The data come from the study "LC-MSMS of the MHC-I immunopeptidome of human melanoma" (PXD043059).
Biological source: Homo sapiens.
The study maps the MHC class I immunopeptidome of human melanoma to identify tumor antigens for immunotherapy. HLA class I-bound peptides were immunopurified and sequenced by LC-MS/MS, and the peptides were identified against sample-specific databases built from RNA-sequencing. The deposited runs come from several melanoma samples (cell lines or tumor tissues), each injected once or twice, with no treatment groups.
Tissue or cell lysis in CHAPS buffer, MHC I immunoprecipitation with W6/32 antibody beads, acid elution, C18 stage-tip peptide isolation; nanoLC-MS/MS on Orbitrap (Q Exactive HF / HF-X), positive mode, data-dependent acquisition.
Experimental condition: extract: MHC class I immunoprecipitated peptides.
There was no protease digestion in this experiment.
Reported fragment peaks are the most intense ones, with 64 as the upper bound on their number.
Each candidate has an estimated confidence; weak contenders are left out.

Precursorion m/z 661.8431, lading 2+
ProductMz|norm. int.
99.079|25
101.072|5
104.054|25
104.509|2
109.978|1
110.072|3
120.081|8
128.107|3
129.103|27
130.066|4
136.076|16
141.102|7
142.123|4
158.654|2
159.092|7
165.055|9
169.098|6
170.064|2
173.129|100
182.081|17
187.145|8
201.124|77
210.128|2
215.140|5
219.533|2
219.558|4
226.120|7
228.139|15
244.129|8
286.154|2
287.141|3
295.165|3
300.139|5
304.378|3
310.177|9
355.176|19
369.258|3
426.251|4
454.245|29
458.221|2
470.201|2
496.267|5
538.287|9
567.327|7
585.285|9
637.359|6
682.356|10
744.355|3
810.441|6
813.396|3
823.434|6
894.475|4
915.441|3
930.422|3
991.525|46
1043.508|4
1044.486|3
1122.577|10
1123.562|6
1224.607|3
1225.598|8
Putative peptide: TVMPAWVIDKY (confident)
Modifications: none
Monoisotopic mass: 1321.6740 Da
Error: -1.8 ppm
Backbone bonds with an ion: 8 of 10
Species: Homo sapiens
Observed mass: 1321.672 Da
Order not fixed by the main ion series: T1-V2, I8-D9
Assigned peaks: 182.081: y1, 310.177: y2, 538.287: y4, 637.359: y5, 823.434: y6, 894.475: y7, 991.525: y8, 496.267: y8²⁺, 1122.577: y9, 201.124: b2, 173.129: a2, 141.102: int. PA-CO, 169.098: int. PA, 244.129: int. DK, 286.154: int. WV, 300.139: int. MPA, 355.176: int. PAW, 454.245: int. PAWV, 567.327: int. PAWVI, 682.356: int. PAWVID, 104.054: M immonium, 136.076: Y immonium, 159.092: W immonium